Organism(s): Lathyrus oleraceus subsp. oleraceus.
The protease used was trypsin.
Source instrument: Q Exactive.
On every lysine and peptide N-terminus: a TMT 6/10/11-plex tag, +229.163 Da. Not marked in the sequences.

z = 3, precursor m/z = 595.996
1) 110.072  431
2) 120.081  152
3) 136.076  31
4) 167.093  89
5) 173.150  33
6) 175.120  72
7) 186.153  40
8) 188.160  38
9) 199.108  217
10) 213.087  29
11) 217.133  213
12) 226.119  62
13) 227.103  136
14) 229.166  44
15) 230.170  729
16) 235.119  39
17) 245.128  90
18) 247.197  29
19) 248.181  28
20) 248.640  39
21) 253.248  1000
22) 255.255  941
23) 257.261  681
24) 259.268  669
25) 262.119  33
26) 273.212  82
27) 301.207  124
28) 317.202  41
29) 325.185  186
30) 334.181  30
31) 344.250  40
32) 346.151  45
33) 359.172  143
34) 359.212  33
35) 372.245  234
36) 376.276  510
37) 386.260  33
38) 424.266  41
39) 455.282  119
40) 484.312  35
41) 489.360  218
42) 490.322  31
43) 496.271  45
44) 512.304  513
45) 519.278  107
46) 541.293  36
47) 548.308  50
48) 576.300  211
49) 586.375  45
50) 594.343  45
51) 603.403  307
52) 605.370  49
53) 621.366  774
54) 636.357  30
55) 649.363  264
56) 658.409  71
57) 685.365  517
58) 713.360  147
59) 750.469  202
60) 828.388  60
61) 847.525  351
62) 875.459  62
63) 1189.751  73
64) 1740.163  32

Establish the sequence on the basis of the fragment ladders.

Neutral precursor mass: 1784.966 Da, from m/z 595.996 at charge 3+.

y ions: C-terminus first, starting mass water plus a proton (19.018):
y1 376.276: +357.258 = K(+229.16)
y2 489.360: +113.084 = L/I
y3 603.403: +114.043 = N
y4 750.469: +147.066 = F
y5 847.525: +97.056 = P
From: last y ion; to: whole peptide (MH+); difference: 938.45 = a gap, not read here

b ions: N-terminus first, starting mass one proton (1.007):
b1 301.207: +300.200 = A with the terminal +229.16
b2 372.245: +71.038 = A
b3 519.278: +147.033 = M(+15.99)
b4 576.300: +57.022 = G
b5 713.360: +137.060 = H

The complement of y 847.525 lies 226.10 from b 713.360: possibly E + P

Sequence with mass gaps: AAM[Oxidation]GH[gap 226.10]PFNLK. Any L could be I.

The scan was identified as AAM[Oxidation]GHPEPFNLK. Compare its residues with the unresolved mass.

Gap 226.10 -> PE (226.095)
Whole peptide: calculated 1784.965 Da, measured 1784.966.

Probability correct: 99%
Peak identities: 110.072 [Imm-H]; 120.081 [Imm-F]; 230.170 [tag ion]; 273.212 [a1]; 301.207 [b1]; 344.250 [a2]; 359.172 [internal-PFN]; 372.245 [b2]; 376.276 [y1]; 424.266 [y5²⁺]; 455.282 [b3-CH4SO]; 489.360 [y2]; 512.304 [b4-CH4SO]; 519.278 [b3]; 548.308 [a4]; 576.300 [b4]; 586.375 [y3-NH3]; 603.403 [y3]; 649.363 [b5-CH4SO]; 685.365 [a5]; 713.360 [b5]; 750.469 [y4]; 847.525 [y5]; 875.459 [b7-CH4SO]